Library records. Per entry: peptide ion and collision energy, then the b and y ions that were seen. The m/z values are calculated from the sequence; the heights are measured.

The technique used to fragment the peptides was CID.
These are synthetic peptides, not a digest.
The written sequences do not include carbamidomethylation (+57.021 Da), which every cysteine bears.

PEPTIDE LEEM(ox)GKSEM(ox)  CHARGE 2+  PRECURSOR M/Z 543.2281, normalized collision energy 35
166.05 16.3 "y(1)", 243.13 67.3 "b(2)", 295.10 2.0 "y(2)",
357.64 12.2 "y(6)(2+)", 372.18 25.5 "b(3)", 382.13 5.1 "y(3)",
422.16 34.7 "y(7)(2+)", 486.69 14.3 "y(8)(2+)", 510.22 25.5 "y(4)",
519.21 5.1 "b(4)", 567.24 43.9 "y(5)", 704.33 18.4 "b(6)",
714.28 21.4 "y(6)", 791.36 10.2 "b(7)", 843.32 100.0 "y(7)",
920.40 26.5 "b(8)"

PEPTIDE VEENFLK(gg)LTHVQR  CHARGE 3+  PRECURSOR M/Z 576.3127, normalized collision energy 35
229.12 16.0 "b(2)", 270.16 2.0 "y(4)(2+)", 303.18 1.0 "y(2)",
320.68 2.0 "y(5)(2+)", 358.16 3.0 "b(3)", 377.22 3.0 "y(6)(2+)",
402.25 3.0 "y(3)", 472.20 2.0 "b(4)", 498.29 13.0 "y(7)(2+)",
539.30 7.0 "y(4)", 544.29 2.0 "b(8)(2+)", 554.83 16.0 "y(8)(2+)",
619.27 3.0 "b(5)", 628.37 15.0 "y(9)(2+)", 640.35 5.0 "y(5)",
663.35 1.0 "b(10)(2+)", 685.39 20.0 "y(10)(2+)", 732.36 4.0 "b(6)",
749.91 100.0 "y(11)(2+)", 753.44 2.0 "y(6)", 776.91 1.0 "b(12)(2+)",
814.43 44.0 "y(12)(2+)", 974.49 1.0 "b(7)"

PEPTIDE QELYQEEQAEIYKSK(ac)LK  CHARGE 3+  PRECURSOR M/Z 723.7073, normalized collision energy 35
258.11 4.0 "b(2)", 260.20 2.0 "y(2)", 371.19 1.0 "b(3)",
404.75 2.0 "y(6)(2+)", 461.29 4.0 "y(7)(2+)", 517.33 16.0 "y(4)",
525.81 3.0 "y(8)(2+)", 534.26 3.0 "b(4)", 561.33 5.0 "y(9)(2+)",
625.36 6.0 "y(10)(2+)", 645.43 9.0 "y(5)", 662.31 2.0 "b(5)",
689.88 18.0 "y(11)(2+)", 754.40 56.0 "y(12)(2+)", 808.49 10.0 "y(6)",
818.43 100.0 "y(13)(2+)", 826.89 1.0 "b(13)(2+)", 899.96 61.0 "y(14)(2+)",
921.58 4.0 "y(7)", 956.51 42.0 "y(15)(2+)", 1012.00 8.0 "b(16)(2+)",
1021.03 1.0 "y(16)(2+)", 1050.62 3.0 "y(8)"

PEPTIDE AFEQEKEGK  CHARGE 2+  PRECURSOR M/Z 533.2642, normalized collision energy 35
204.13 41.0 "y(2)", 219.11 34.0 "b(2)", 333.18 16.0 "y(3)",
348.16 10.0 "b(3)", 359.69 2.0 "y(6)(2+)", 424.21 48.0 "y(7)(2+)",
431.70 2.0 "b(7)(2+)", 460.21 2.0 "b(8)(2+)", 461.27 40.0 "y(4)",
476.21 8.0 "b(4)", 497.75 74.0 "y(8)(2+)", 590.31 39.0 "y(5)",
605.26 22.0 "b(5)", 718.37 59.0 "y(6)", 733.35 8.0 "b(6)",
847.42 100.0 "y(7)", 862.39 76.0 "b(7)", 919.42 14.0 "b(8)",
994.48 2.0 "y(8)"

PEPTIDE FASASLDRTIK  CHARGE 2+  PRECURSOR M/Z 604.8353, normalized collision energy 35
219.11 12.0 "b(2)", 260.20 5.0 "y(2)", 306.14 10.0 "b(3)",
316.69 1.0 "y(5)(2+)", 361.24 5.0 "y(3)", 373.23 2.0 "y(6)(2+)",
377.18 4.0 "b(4)", 416.75 7.0 "y(7)(2+)", 424.72 1.0 "b(8)(2+)",
452.27 13.0 "y(8)(2+)", 464.21 4.0 "b(5)", 475.24 7.0 "b(9)(2+)",
495.78 100.0 "y(9)(2+)", 517.35 85.0 "y(4)", 531.78 25.0 "b(10)(2+)",
577.30 22.0 "b(6)", 632.37 25.0 "y(5)", 692.33 22.0 "b(7)",
745.46 26.0 "y(6)", 832.49 56.0 "y(7)", 848.43 7.0 "b(8)",
903.53 19.0 "y(8)", 949.47 19.0 "b(9)", 990.56 43.0 "y(9)",
1061.59 7.0 "y(10)", 1062.56 58.0 "b(10)"

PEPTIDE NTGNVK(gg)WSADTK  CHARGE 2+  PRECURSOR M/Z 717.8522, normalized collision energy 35
216.10 2.0 "b(2)", 248.16 25.0 "y(2)", 273.12 3.0 "b(3)",
354.17 5.0 "y(6)(2+)", 363.19 10.0 "y(3)", 364.69 2.0 "b(6)(2+)",
387.16 7.0 "b(4)", 434.22 16.0 "y(4)", 457.73 4.0 "b(7)(2+)",
475.24 2.0 "y(7)(2+)", 486.23 19.0 "b(5)", 501.24 2.0 "b(8)(2+)",
521.26 42.0 "y(5)", 524.77 7.0 "y(8)(2+)", 536.76 3.0 "b(9)(2+)",
581.80 10.0 "y(9)(2+)", 594.28 4.0 "b(10)(2+)", 610.31 29.0 "y(10)(2+)",
644.80 15.0 "b(11)(2+)", 660.83 100.0 "y(11)(2+)", 707.34 49.0 "y(6)",
728.37 9.0 "b(6)", 914.45 22.0 "b(7)", 949.47 64.0 "y(7)",
1001.48 9.0 "b(8)", 1048.54 20.0 "y(8)", 1072.52 9.0 "b(9)",
1162.59 10.0 "y(9)", 1187.54 39.0 "b(10)", 1219.61 14.0 "y(10)",
1288.59 12.0 "b(11)", 1320.65 1.0 "y(11)"

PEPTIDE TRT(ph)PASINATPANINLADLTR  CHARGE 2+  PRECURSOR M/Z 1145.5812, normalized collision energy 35
389.25 21.0 "y(3)", 439.17 30.0 "b(3)", 504.28 7.0 "y(4)",
536.22 2.0 "b(4)", 547.26 3.0 "b(10)(2+)", 550.81 2.0 "y(10)(2+)",
575.31 6.0 "y(5)", 595.78 7.0 "b(11)(2+)", 599.33 5.0 "y(11)(2+)",
607.26 17.0 "b(5)", 631.30 5.0 "b(12)(2+)", 685.38 2.0 "y(13)(2+)",
688.40 11.0 "y(6)", 694.29 5.0 "b(6)", 742.40 4.0 "y(14)(2+)",
744.86 5.0 "b(14)(2+)", 798.94 5.0 "y(15)(2+)", 801.89 8.0 "b(15)(2+)",
802.44 16.0 "y(7)", 807.38 8.0 "b(7)", 842.45 13.0 "y(16)(2+)",
858.43 7.0 "b(16)(2+)", 877.97 5.0 "y(17)(2+)", 893.95 9.0 "b(17)(2+)",
915.53 17.0 "y(8)", 921.42 9.0 "b(8)", 926.50 8.0 "y(18)(2+)",
951.46 10.0 "b(18)(2+)", 992.46 15.0 "b(9)", 1008.00 10.0 "b(19)(2+)",
1017.01 5.0 "y(19)(2+)", 1029.57 8.0 "y(9)", 1058.53 11.0 "b(20)(2+)",
1093.50 8.0 "b(10)", 1095.06 5.0 "y(20)(2+)", 1100.61 11.0 "y(10)",
1190.56 4.0 "b(11)", 1197.66 53.0 "y(11)", 1261.59 5.0 "b(12)",
1298.71 17.0 "y(12)", 1369.74 15.0 "y(13)", 1375.64 2.0 "b(13)",
1483.79 26.0 "y(14)", 1488.72 13.0 "b(14)", 1596.87 19.0 "y(15)",
1602.76 7.0 "b(15)", 1683.90 26.0 "y(16)", 1715.85 3.0 "b(16)",
1754.94 1.0 "y(17)", 1786.88 4.0 "b(17)", 1851.99 100.0 "y(18)",
1901.91 18.0 "b(18)"

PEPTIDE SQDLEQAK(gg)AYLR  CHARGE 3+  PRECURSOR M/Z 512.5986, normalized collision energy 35
175.12 4.0 "y(1)", 216.10 16.0 "b(2)", 288.20 7.0 "y(2)",
331.12 9.0 "b(3)", 382.72 19.0 "y(5)(2+)", 418.24 15.0 "y(6)(2+)",
444.21 6.0 "b(4)", 451.27 22.0 "y(3)", 482.27 9.0 "y(7)(2+)",
522.30 38.0 "y(4)", 543.26 2.0 "b(9)(2+)", 546.79 8.0 "y(8)(2+)",
573.25 9.0 "b(5)", 603.34 27.0 "y(9)(2+)", 624.80 1.0 "b(10)(2+)",
660.85 100.0 "y(10)(2+)", 681.34 2.0 "b(11)(2+)", 701.31 5.0 "b(6)",
724.88 2.0 "y(11)(2+)", 764.44 8.0 "y(5)", 772.35 6.0 "b(7)",
835.48 4.0 "y(6)", 963.54 2.0 "y(7)"

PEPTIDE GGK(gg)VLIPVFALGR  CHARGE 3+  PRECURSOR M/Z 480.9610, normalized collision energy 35
232.14 4.0 "y(2)", 282.17 5.0 "y(5)(2+)", 341.72 8.0 "b(6)(2+)",
345.22 6.0 "y(3)", 380.23 100.0 "y(7)(2+)", 390.24 8.0 "b(7)(2+)",
416.26 7.0 "y(4)", 436.77 5.0 "y(8)(2+)", 439.78 15.0 "b(8)(2+)",
456.26 2.0 "b(4)", 513.31 5.0 "b(9)(2+)", 548.83 6.0 "b(10)(2+)",
563.33 17.0 "y(5)", 569.34 7.0 "b(5)", 605.37 6.0 "b(11)(2+)",
662.40 2.0 "y(6)", 682.42 38.0 "b(6)", 759.45 11.0 "y(7)",
878.55 2.0 "b(8)"

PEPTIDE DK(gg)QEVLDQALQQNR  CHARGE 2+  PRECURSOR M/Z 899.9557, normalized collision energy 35
289.16 7.0 "y(2)", 358.17 8.0 "b(2)", 417.22 26.0 "y(3)",
429.23 1.0 "y(7)(2+)", 486.23 11.0 "b(3)", 486.75 1.0 "y(8)(2+)",
545.28 59.0 "y(4)", 615.27 8.0 "b(4)", 627.82 2.0 "b(10)(2+)",
657.34 1.0 "y(11)(2+)", 658.36 49.0 "y(5)", 714.34 30.0 "b(5)",
721.37 3.0 "y(12)(2+)", 729.40 45.0 "y(6)", 827.43 40.0 "b(6)",
842.44 24.0 "y(13)(2+)", 857.46 62.0 "y(7)", 942.45 29.0 "b(7)",
972.49 80.0 "y(8)", 1070.51 16.0 "b(8)", 1085.57 100.0 "y(9)",
1141.55 22.0 "b(9)", 1184.64 37.0 "y(10)", 1254.63 42.0 "b(10)",
1313.68 28.0 "y(11)", 1382.69 22.0 "b(11)", 1441.74 19.0 "y(12)",
1510.75 11.0 "b(12)", 1624.79 6.0 "b(13)"

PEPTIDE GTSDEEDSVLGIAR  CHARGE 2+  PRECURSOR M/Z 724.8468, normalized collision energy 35
246.11 41.0 "b(3)", 359.24 11.0 "y(3)", 361.14 3.0 "b(4)",
416.26 100.0 "y(4)", 490.18 7.0 "b(5)", 529.35 85.0 "y(5)",
619.22 10.0 "b(6)", 628.41 19.0 "y(6)", 645.81 18.0 "y(12)(2+)",
696.34 5.0 "y(13)(2+)", 715.45 61.0 "y(7)", 734.25 4.0 "b(7)",
821.28 6.0 "b(8)", 830.47 41.0 "y(8)", 920.35 27.0 "b(9)",
959.52 38.0 "y(9)", 1033.43 37.0 "b(10)", 1088.56 12.0 "y(10)",
1090.45 8.0 "b(11)", 1203.54 61.0 "b(12)", 1274.57 10.0 "b(13)",
1290.62 4.0 "y(12)"

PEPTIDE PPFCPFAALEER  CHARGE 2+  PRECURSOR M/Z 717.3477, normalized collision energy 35
304.16 17.0 "y(2)", 342.18 4.0 "b(3)", 418.22 2.0 "y(7)(2+)",
433.20 5.0 "y(3)", 466.75 4.0 "y(8)(2+)", 502.21 14.0 "b(4)",
546.29 13.0 "y(4)", 599.26 3.0 "b(5)", 617.33 12.0 "y(5)",
620.29 3.0 "y(10)(2+)", 668.82 45.0 "y(11)(2+)", 688.36 85.0 "y(6)",
746.33 2.0 "b(6)", 817.37 6.0 "b(7)", 835.43 4.0 "y(7)",
888.41 6.0 "b(8)", 932.48 100.0 "y(8)", 1001.49 6.0 "b(9)",
1092.51 28.0 "y(9)", 1130.53 27.0 "b(10)", 1239.58 15.0 "y(10)",
1259.58 12.0 "b(11)", 1336.64 9.0 "y(11)"

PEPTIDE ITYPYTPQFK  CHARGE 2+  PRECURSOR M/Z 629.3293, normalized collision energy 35
215.14 4.0 "b(2)", 378.20 3.0 "b(3)", 440.73 12.0 "y(7)(2+)",
519.29 6.0 "y(4)", 522.26 100.0 "y(8)(2+)", 572.79 1.0 "y(9)(2+)",
620.34 11.0 "y(5)", 739.37 3.0 "b(6)", 783.40 4.0 "y(6)",
880.46 77.0 "y(7)", 1043.52 14.0 "y(8)", 1111.55 2.0 "b(9)",
1144.57 2.0 "y(9)"

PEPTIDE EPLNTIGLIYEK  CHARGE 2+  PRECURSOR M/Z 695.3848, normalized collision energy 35
276.16 9.0 "y(2)", 439.22 69.0 "y(3)", 525.80 1.0 "y(9)(2+)",
552.30 42.0 "y(4)", 555.28 1.0 "b(5)", 582.34 8.0 "y(10)(2+)",
630.86 4.0 "y(11)(2+)", 665.39 12.0 "y(5)", 668.36 7.0 "b(6)",
722.41 100.0 "y(6)", 725.38 1.0 "b(7)", 835.49 31.0 "y(7)",
936.54 20.0 "y(8)", 951.55 4.0 "b(9)", 1050.58 8.0 "y(9)",
1114.61 2.0 "b(10)", 1163.67 2.0 "y(10)", 1243.66 1.0 "b(11)"